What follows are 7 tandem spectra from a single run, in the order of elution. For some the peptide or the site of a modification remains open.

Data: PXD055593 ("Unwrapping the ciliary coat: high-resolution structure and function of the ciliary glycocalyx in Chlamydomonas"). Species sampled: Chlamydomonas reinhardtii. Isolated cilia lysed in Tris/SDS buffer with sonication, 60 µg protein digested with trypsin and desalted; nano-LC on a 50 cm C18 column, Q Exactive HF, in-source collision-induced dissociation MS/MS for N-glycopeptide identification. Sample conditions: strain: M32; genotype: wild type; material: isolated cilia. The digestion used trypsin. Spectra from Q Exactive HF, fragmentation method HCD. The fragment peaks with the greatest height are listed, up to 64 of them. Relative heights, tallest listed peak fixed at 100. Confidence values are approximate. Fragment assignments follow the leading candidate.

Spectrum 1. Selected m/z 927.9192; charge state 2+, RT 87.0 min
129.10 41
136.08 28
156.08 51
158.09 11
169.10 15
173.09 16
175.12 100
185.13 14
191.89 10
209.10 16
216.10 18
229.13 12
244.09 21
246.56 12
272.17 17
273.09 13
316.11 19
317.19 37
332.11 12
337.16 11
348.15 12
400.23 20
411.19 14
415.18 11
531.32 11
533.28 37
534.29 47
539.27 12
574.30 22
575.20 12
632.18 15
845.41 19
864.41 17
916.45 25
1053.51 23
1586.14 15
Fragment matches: y1-NH3 158.09 | y1 175.12 | a2 216.10 | y2-NH3 229.13 | b2 244.09 | y3 317.19 | int. SED 332.11 | int. GAHA 337.16 | y6 574.30 | b5 575.20 | y9 845.41 | y10 916.45 | y11 1053.51
Candidate: NESEDVGAHAEAAAADAAR, 0.90

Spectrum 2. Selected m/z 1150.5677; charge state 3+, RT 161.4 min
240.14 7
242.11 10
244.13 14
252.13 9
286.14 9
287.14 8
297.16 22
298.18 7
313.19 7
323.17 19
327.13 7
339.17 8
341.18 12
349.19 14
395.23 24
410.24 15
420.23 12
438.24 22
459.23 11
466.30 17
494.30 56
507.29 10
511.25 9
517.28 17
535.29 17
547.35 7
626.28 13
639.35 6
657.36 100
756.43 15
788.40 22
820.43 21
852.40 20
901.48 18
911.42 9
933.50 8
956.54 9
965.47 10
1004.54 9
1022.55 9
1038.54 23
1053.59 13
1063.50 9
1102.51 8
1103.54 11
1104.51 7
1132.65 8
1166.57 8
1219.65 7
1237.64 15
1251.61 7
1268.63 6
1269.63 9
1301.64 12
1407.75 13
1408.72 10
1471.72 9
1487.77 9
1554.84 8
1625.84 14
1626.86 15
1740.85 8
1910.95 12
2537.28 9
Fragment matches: b3 244.13 | b4-H2O 297.16 | y4-CH4SO 459.23 | y7 852.40 | y8-CH4SO 901.48 | y8 965.47 | y9-CH4SO 1038.54 | y9 1102.51 | y11 1301.64 | y13 1471.72 | y15-CH4SO 1625.84
Candidate: AATAPPPGSVPEGGGLDGLDAFGLAQHISLESM(ox)NR isolated at M+1, 0.60

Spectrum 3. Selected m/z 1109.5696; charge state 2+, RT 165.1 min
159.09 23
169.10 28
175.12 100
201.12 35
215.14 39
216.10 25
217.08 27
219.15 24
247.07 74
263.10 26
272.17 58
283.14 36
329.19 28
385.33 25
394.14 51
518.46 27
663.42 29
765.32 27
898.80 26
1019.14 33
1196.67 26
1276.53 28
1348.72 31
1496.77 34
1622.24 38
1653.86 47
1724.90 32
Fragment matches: y1 175.12 | b2 247.07 | b3 394.14 | y5 663.42 | y11 1348.72 | y14 1653.86 | y15 1724.90
Candidate: MDFVAASFVQSQQDVLYIR isolated at M+1, 0.90

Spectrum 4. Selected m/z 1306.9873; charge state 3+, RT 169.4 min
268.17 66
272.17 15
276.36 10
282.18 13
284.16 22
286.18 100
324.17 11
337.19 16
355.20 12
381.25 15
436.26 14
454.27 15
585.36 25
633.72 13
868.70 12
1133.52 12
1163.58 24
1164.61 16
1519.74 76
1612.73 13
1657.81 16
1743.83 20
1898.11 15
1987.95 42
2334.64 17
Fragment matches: b3-H2O 268.17 | y2 272.17 | int. LPA 282.18 | int. PVS 284.16 | b3 286.18 | b4-H2O 381.25 | y10 1163.58 | y14 1519.74 | y16 1743.83 | y18 1987.95
Candidate: SVVLPAVPVSMNYTNEDIPFSHPSATPLTSC(cam)YGLPR isolated at M+2, 0.50; else SVVLPAVPVSMNYTN(deam)EDIPFSHPSATPLTSC(cam)YGLPR isolated at M+1, 0.05; else SVVLPAVPVSMN(deam)YTNEDIPFSHPSATPLTSC(cam)YGLPR isolated at M+1, 0.05

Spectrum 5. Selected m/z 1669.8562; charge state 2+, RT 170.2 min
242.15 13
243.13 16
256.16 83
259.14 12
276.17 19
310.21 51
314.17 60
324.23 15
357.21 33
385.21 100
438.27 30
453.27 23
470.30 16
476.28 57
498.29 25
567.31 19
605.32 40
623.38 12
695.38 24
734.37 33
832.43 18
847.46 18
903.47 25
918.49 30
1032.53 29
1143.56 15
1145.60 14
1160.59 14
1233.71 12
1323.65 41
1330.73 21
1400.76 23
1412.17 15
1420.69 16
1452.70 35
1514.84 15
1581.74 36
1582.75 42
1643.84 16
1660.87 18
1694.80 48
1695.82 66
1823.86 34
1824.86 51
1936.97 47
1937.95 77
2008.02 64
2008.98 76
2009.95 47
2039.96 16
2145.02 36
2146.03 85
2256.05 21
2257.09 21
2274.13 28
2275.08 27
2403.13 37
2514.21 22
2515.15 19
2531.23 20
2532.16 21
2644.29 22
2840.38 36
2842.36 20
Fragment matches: int. LQ 242.15 | int. EL 243.13 | b3 256.16 | y2-NH3 259.14 | y2 276.17 | int. LPV 310.21 | int. LAE 314.17 | a4 357.21 | b4 385.21 | int. PVLQ 438.27 | a5 470.30 | y4 476.28 | b5 498.29 | y5 605.32 | y6 734.37 | y7 847.46 | y8 918.49 | y9 1032.53 | y10-NH3 1143.56 | y10 1160.59 | y11 1323.65 | b12 1330.73 | y24-NH3++ 1412.17 | y24++ 1420.69 | y12 1452.70 | b14 1514.84 | y13 1581.74 | y13 isotope 1582.75 | b15 1643.84 | y14 1694.80 | y14 isotope 1695.82 | y15 1823.86 | y15 isotope 1824.86 | y16 1936.97 | y17 2008.02 | y18 2145.02 | y18 isotope 2146.03 | y19-H2O 2256.05 | y19-NH3 2257.09 | y19 2274.13 | y20 2403.13 | y21-NH3 2514.21 | y21 2531.23 | y22 2644.29 | y24 2840.38
Candidate: ALAELPVLQEQ(deam)HALEIEEYQNAIEETVTR isolated at M+1, 0.75; else ALAELPVLQ(deam)EQHALEIEEYQNAIEETVTR isolated at M+1, 0.15

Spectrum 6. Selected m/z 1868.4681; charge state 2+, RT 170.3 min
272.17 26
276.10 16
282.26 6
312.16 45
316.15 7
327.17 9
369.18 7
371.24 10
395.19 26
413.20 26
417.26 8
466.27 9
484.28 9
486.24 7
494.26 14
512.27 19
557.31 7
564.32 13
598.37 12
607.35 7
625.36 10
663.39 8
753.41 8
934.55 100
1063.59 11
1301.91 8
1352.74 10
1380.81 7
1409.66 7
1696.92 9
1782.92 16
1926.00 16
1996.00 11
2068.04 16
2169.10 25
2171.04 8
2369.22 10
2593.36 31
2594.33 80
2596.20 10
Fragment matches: y2 272.17 | b3 276.10 | int. PVD 312.16 | int. VDT 316.15 | int. PQT 327.17 | y3 371.24 | int. EPPA 395.19 | int. PVDT 413.20 | b5 486.24 | int. PVDTV 512.27 | y6 598.37 | int. PVDTVL 625.36 | y10 934.55 | y11 1063.59 | y14 1352.74 | y23 2068.04 | y24 2169.10 | y26 2369.22 | y28 2594.33
Candidate: SMGLPVDTVLQPQTVTAAAASSQ(deam)GAAAFEPPAAGAVVPR isolated at M+1, 0.75; else SMGLPVDTVLQPQ(deam)TVTAAAASSQGAAAFEPPAAGAVVPR isolated at M+1, 0.10

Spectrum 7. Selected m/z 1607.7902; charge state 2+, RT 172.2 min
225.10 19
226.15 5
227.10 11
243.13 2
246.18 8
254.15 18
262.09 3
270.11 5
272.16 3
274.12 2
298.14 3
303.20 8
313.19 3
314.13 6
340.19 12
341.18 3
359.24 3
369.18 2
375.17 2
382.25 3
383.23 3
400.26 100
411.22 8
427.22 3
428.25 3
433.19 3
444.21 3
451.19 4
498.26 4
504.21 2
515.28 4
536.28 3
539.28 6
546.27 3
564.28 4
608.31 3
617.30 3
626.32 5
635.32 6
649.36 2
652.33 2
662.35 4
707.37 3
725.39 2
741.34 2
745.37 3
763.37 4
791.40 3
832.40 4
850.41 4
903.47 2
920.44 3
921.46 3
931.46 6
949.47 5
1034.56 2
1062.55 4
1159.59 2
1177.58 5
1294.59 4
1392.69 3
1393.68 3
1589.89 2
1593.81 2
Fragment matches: b2 225.10 | int. PE 227.10 | int. EL 243.13 | y2 246.18 | int. PGV 254.15 | int. TC(cam) 262.09 | int. DPG 270.11 | int. C(cam)L 274.12 | y3 303.20 | int. LAQ 313.19 | int. SPE 314.13 | int. PEL 340.19 | int. DPGV 369.18 | int. TC(cam)L 375.17 | y4-H2O 382.25 | y4-NH3 383.23 | y4 400.26 | int. PELA 411.22 | int. SPEL 427.22 | int. QSVI 428.25 | b4-H2O 433.19 | b4 451.19 | y5-NH3 498.26 | int. TC(cam)LE 504.21 | y5 515.28 | a5 536.28 | int. PELAQ 539.28 | b5-H2O 546.27 | b5 564.28 | b6-H2O 617.30 | int. PELAQS 626.32 | b6 635.32 | y6 662.35 | b7-H2O 745.37 | b7 763.37 | y7 791.40 | b8-H2O 832.40 | b8 850.41 | y8 920.44 | b9-H2O 931.46 | b9 949.47 | b10 1062.55 | b11-H2O 1159.59 | b11 1177.58 | y11 1294.59 | b14 1392.69 | y12 1393.68 | y14 1593.81
Candidate: HSPELAQSVIDSGALDSLVTC(cam)LEEFDPGVK isolated at M+1, 0.99